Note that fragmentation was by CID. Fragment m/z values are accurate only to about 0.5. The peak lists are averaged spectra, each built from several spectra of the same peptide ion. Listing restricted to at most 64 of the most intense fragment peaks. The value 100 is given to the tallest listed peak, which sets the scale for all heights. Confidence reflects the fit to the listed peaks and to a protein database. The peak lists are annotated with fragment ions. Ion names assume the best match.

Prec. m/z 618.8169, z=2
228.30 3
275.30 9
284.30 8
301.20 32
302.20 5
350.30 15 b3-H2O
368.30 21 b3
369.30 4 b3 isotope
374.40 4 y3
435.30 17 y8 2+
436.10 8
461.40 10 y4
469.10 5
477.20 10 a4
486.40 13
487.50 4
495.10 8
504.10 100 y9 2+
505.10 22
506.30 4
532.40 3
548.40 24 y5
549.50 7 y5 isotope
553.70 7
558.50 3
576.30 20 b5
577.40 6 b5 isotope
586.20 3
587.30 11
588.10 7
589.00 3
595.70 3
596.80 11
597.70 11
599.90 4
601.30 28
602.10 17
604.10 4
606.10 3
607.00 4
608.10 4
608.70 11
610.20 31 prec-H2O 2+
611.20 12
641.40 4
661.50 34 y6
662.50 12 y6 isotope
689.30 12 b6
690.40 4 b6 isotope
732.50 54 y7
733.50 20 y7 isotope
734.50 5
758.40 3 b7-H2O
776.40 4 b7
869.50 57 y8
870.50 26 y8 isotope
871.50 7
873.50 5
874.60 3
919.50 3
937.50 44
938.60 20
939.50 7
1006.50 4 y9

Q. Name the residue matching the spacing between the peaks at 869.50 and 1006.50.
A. Difference 137.00, in line with histidine (H) (residue mass 137.06).

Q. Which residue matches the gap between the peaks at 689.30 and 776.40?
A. A gap of 87.10 fits serine (S), residue mass 87.03.

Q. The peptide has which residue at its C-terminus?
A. R (arginine).

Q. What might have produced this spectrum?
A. MVHHALSSAQR
Estimated confidence: 0.99

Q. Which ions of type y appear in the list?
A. y3, y4, y5, y6, y7, y8 and y9.

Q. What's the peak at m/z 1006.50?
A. At m/z 1006.50 the ion is y9, which denotes the last 9 residues (HHALSSAQR), charge 1+.